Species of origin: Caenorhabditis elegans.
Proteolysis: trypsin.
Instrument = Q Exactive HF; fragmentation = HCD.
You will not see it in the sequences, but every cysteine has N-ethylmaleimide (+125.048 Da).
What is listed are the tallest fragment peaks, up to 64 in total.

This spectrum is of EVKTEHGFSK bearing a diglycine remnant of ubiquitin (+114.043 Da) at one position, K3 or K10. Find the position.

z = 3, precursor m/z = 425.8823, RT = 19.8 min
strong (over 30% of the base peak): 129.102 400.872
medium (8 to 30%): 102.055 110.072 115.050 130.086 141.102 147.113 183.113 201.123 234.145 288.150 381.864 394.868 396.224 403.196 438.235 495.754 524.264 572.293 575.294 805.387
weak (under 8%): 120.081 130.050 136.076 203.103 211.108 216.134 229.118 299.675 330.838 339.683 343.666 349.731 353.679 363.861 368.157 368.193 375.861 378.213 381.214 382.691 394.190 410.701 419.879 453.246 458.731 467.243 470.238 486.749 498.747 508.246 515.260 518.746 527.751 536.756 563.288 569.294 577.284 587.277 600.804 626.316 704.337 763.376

Take y5^2 at 288.150, y7^2 at 403.196 and y4 at 438.235: this evidence fits K3 and not K10. EVK(gg)TEHGFSK, modified at K3.

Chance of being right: 0.99
Fragment annotation: y1-18 129.102, a2 201.123, y4 438.235, imm. H 110.072, y7^2 403.196, y5^2 288.150, y2 234.145, y1 147.113, y5 575.294, y7 805.387, y1-17 130.086, y8^2 524.264, a1 102.055, p-18^3 419.879, y2-18 216.134, y6 704.337, imm. F 120.081, y3 381.214, b2-18 211.108, y7-18^2 394.190, y6-18^2 343.666, b6-18^2 410.701, b2 229.118, b3-18 453.246, y8-18^2 515.260, int TEH 368.157